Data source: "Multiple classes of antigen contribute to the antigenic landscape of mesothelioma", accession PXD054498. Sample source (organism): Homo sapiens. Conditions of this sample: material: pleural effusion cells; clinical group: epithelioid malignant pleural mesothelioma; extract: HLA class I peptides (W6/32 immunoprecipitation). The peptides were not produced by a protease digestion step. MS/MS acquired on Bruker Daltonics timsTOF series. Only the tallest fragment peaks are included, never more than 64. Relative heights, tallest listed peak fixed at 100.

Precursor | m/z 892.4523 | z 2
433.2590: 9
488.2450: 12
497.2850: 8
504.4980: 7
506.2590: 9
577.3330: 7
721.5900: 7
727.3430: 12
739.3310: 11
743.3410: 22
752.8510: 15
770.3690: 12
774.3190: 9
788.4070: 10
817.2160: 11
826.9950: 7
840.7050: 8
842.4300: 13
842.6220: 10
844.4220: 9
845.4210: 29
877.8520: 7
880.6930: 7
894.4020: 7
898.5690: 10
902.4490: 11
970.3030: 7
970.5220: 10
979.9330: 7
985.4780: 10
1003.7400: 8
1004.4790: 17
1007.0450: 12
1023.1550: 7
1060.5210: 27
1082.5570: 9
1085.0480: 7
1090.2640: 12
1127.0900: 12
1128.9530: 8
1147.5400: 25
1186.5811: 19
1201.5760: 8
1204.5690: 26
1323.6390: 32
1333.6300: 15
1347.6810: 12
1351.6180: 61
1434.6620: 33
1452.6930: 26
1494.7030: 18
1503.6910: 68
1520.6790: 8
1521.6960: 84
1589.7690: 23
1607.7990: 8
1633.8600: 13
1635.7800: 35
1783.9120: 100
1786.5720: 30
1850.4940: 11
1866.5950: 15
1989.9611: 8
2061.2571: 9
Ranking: {"LVFHSFGGGTGSGFTSLL": 0.99}
PTMs: none
Molecular formula: C83H122N20O24
Share of listed intensity explained: 48%
Fragment assignments: y4 (433.2590); b4 (497.2850); b16++ (770.3690); b7 (788.4070); b8 (845.4210); b9 (902.4490); b10-H2O (985.4780); b11 (1060.5210); b12 (1147.5400); b13-H2O (1186.5811); b13 (1204.5690); a14 (1323.6390); b14-H2O (1333.6300); b14 (1351.6180); b15-H2O (1434.6620); b15 (1452.6930); b16-H2O (1521.6960); precursor (1783.9120)